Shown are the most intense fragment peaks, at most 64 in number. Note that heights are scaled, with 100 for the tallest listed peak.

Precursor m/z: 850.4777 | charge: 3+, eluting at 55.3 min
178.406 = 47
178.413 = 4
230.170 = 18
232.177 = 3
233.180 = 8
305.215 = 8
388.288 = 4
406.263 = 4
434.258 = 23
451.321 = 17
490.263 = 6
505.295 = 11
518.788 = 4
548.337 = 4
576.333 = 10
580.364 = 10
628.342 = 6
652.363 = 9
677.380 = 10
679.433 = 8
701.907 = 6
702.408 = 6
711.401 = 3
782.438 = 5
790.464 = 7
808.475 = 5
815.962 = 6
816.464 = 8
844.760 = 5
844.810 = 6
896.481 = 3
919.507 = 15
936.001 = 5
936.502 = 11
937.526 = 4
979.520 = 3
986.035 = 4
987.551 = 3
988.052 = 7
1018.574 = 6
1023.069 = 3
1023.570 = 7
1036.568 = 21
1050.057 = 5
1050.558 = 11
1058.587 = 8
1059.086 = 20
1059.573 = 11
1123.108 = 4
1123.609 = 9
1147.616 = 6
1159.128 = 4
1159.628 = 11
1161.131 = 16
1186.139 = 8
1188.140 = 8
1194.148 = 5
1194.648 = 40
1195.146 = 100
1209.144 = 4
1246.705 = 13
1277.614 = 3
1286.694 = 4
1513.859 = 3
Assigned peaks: 451.321 = y1; 580.364 = y2; 679.433 = y3; 808.475 = y4; 1036.568 = y6; 518.788 = y6++; 1246.705 = y8; 701.907 = y9++; 815.962 = y11++; 987.551 = y14++; 1023.069 = y15++; 1058.587 = y16++; 434.258 = b1; 505.295 = b2; 576.333 = b3; 677.380 = b4; 790.464 = b5; 919.507 = b6; 1018.574 = b7; 1147.616 = b8; 652.363 = b9++; 1513.859 = b11; 936.001 = b14++; 1050.057 = b16++; 1286.694 = b9-NH3; 406.263 = a1; 548.337 = a3; 844.810 = parent-NH3+++; 305.215 = cleaved tag; 702.408 = y9++ isotope; 816.464 = y11++ isotope; 936.502 = b14++ isotope; 988.052 = y14++ isotope; 1023.570 = y15++ isotope; 1050.558 = b16++ isotope
Leading candidate: (tmtpro)-EAATLEVERPLPMEVEK(tmtpro) [very strong, 99%]
Monoisotopic mass: 2548.4068 Da
Precursor mass error: +1.8 ppm
Share of listed intensity explained: 44%
From protein: Hepatoma-derived growth factor (HDGF, P51858)
Residues whose order the peaks leave open: P10-L11, P12-M13

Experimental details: Species: Homo sapiens. Proteins were digested with trypsin. Instrument used: Orbitrap Fusion Lumos. Fragmentation used: HCD.